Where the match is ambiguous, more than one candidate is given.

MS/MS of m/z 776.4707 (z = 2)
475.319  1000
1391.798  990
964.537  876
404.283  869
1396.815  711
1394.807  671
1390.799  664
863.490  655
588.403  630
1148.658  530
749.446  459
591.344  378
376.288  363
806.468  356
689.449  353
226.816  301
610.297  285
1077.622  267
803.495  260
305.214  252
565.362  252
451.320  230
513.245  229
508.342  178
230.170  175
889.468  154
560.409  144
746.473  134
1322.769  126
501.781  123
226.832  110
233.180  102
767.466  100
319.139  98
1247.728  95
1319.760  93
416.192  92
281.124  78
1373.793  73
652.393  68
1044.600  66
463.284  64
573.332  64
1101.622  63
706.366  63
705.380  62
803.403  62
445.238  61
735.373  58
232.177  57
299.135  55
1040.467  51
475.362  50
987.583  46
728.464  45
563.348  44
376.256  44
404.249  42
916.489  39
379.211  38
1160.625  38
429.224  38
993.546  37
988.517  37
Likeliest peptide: [TMTpro]-VAITGGPSGGK[TMTpro]
Confidence in the match: 99%
Could also be: nothing close
PTMs: a TMTpro tag on the N-terminus and a TMTpro tag on K11
Error: -0.6 ppm
Backbone bonds with an ion: 10 of 10
Taxon: Bdellovibrio bacteriovorus
Neutral mass: 1550.927 Da
Peak identities:
475.319  1000 [b2]
1391.798  990 [?]
964.537  876 [y8]
404.283  869 [b1]
1396.815  711 [?]
1394.807  671 [?]
1390.799  664 [?]
863.490  655 [y7]
588.403  630 [b3]
1148.658  530 [y10]
749.446  459 [y5]
591.344  378 [?]
376.288  363 [a1]
806.468  356 [y6]
689.449  353 [b4]
226.816  301 [?]
610.297  285 [?]
1077.622  267 [y9]
803.495  260 [b6]
305.214  252 [intact tag]
565.362  252 [y3]
451.320  230 [y1]
513.245  229 [?]
508.342  178 [y2]
230.170  175 [?]
889.468  154 [?]
560.409  144 [a3]
746.473  134 [b5]
1322.769  126 [?]
501.781  123 [?]
226.832  110 [?]
233.180  102 [?]
767.466  100 [prec-H2O²⁺]
319.139  98 [?]
1247.728  95 [?]
1319.760  93 [?]
416.192  92 [?]
281.124  78 [?]
1373.793  73 [?]
652.393  68 [y4]
1044.600  66 [b9]
463.284  64 [?]
573.332  64 [?]
1101.622  63 [b10]
706.366  63 [?]
705.380  62 [?]
803.403  62 [?]
445.238  61 [?]
735.373  58 [?]
232.177  57 [?]
299.135  55 [int GGPS]
1040.467  51 [?]
475.362  50 [?]
987.583  46 [b8]
728.464  45 [b5-H2O]
563.348  44 [?]
376.256  44 [?]
404.249  42 [?]
916.489  39 [?]
379.211  38 [?]
1160.625  38 [?]
429.224  38 [?]
993.546  37 [?]
988.517  37 [?]
Probable co-eluting peptide: [TMTpro]-ASQPSNIASQAEETPPPHY [z=3] - 319.139: y2, 416.192: y3, 463.284: b2, 513.245: y4, 591.344: b3, 610.297: y5, 889.468: b6, 1040.467: y9, 1160.625: b9

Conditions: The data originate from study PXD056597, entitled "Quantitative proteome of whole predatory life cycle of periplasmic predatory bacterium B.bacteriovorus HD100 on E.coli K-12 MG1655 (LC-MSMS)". The biological material was derived from Bdellovibrio bacteriovorus HD100. The enzyme used for digestion was trypsin. Tandem mass spectra were obtained on Orbitrap Fusion Lumos.